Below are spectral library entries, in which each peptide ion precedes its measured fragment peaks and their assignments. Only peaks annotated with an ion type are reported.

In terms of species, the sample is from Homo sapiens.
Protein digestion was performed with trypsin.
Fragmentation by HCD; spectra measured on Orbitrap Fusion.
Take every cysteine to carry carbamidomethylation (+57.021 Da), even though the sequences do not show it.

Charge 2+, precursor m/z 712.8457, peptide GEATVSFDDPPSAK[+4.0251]
503.313 (100) y5
967.467 (44) y9
341.145 (21) b4-H2O
1066.538 (14) y10
187.071 (13) b2
880.435 (12) y8
440.215 (9) b5-H2O
258.108 (9) b3
359.155 (8) b4
159.077 (8) a2
406.258 (8) y4
733.364 (6) y7
485.304 (6) y5-H2O
618.340 (5) y6
1167.585 (5) y11
173.092 (4) int. AT
Estimated confidence: almost certain